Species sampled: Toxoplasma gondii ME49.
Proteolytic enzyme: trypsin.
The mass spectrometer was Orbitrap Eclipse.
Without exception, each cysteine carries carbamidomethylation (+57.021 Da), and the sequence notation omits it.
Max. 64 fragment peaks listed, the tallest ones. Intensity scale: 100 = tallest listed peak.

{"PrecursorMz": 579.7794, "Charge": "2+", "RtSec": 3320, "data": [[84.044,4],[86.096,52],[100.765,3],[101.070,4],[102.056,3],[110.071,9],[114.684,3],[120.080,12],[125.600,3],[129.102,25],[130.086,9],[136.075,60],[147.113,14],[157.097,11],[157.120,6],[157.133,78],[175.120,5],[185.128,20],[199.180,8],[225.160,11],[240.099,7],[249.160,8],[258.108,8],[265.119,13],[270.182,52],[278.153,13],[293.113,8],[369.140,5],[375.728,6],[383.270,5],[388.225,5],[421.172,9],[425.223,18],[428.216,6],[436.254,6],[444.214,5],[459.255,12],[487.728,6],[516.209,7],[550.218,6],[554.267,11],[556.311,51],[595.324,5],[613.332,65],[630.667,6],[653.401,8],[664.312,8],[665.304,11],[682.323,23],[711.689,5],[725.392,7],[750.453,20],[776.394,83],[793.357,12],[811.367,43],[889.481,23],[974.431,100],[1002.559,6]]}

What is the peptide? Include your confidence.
{"ALYEQEFMK": "99%"}

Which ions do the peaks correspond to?
84.044 imm E-H2O | 86.096 imm L/I | 101.070 imm Q | 102.056 imm E | 120.080 imm F | 129.102 y1-H2O+ | 130.086 y1-NH3+ | 136.075 imm Y | 147.113 y1+ | 157.133 a2+ | 185.128 b2+ | 240.099 internal-EQ-H2O | 258.108 internal-EQ | 265.119 internal-YE-CO | 278.153 y2+ | 293.113 internal-YE | 421.172 internal-YEQ | 425.223 y3+ | 550.218 internal-YEQE | 554.267 y4+ | 664.312 y5-H2O+ | 665.304 y5-NH3+ | 682.323 y5+ | 793.357 y6-H2O+ | 811.367 y6+ | 974.431 y7+

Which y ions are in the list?
y1, y2, y3, y4, y5, y6 and y7.

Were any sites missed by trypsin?
There are none.

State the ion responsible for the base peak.
The peak at m/z 974.431 is the ion y7+, which here means the last 7 residues (YEQEFMK), charge 1+.

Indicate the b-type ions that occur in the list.
b2.